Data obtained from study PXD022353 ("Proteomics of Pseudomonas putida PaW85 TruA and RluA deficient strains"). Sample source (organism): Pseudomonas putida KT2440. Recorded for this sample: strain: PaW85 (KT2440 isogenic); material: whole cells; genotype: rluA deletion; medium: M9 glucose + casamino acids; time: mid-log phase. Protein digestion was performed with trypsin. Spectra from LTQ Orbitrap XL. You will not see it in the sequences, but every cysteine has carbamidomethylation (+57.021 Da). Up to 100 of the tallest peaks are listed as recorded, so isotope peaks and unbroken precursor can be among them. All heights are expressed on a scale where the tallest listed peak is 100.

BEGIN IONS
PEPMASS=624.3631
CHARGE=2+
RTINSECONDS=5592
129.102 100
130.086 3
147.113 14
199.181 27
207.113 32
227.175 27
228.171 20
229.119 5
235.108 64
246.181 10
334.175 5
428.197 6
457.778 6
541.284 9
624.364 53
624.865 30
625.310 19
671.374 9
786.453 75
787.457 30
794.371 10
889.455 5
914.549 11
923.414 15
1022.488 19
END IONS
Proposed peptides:
* SFVKPACVIVK	almost certain
Modified residues: only the fixed ones | Formula: C58H98N14O14S | Theoretical neutral mass: 1246.7108 Da | Precursor error: +0.7 ppm | Share of listed intensity explained: 77% | Bond coverage: 6 of 10 | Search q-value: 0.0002 | From protein: Bifunctional purine biosynthesis protein PurH (purH, Q88DK3) | Protein positions: 278-288 | Species: Pseudomonas putida | Precursor neutral mass: 1246.712 Da
Explained peaks:
129.10  y1-H2O+
130.09  y1-NH3+
147.11  y1+
207.11  a2+
228.17  y2-H2O+
235.11  b2+
246.18  y2+
334.18  b3+
428.20  internal PACV
457.78  y8++
624.36  parent++
624.87  parent++ M+1
786.45  y7+
787.46  y7+ M+1
889.46  b8+
914.55  y8+